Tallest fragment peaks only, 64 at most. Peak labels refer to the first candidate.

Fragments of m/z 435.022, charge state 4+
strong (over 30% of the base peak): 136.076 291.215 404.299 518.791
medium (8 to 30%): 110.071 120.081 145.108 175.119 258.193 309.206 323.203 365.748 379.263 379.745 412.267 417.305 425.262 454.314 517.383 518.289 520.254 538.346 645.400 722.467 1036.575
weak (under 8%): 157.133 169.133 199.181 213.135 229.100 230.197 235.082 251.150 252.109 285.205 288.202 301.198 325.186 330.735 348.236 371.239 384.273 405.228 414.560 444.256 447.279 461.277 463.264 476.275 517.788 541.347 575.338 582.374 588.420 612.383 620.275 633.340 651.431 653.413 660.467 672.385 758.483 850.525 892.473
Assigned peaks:
- y1 +K[iTRAQ4plex], 291.22
- y2 +L, 404.30
- y3 +L, 517.38
- y4 +A, 588.42
- b1 +[iTRAQ4plex]-K[iTRAQ4plex], 417.31
- b3 +PM, 645.40
- b3^2, 323.20
- b4 +I, 758.48
- b4^2, 379.75
- b5^2 +Y, 461.28
- b6 +D, 1036.58
- b6^2, 518.79
- b7^2 +I, 575.34
- internal PM, 229.10
- internal PMIYD, 620.28
- imm. Y, 136.08
- whole tag, 145.11
Rank 1: [iTRAQ4plex]-K[iTRAQ4plex]PMIYDIALLK[iTRAQ4plex]
Reliability: 99%
Runners-up: -
Chemical formula: C74[13C]9H141N16[15N]3O18S
Calculated mass: 1736.0636 Da
Backbone bonds with an ion: 9 of 10
Protein: Ovochymase-2 (Ovch2, Q7M761)
Location: 137-147
Taxon: Mus musculus
Observed mass: 1736.059 Da

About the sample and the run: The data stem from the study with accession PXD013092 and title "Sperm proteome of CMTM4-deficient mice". The sample was sourced from Mus musculus. Recorded for this sample: material: sperm; itraq mix: Cmtm4 knockout and wild type. enzyme=trypsin. Spectra from Q Exactive.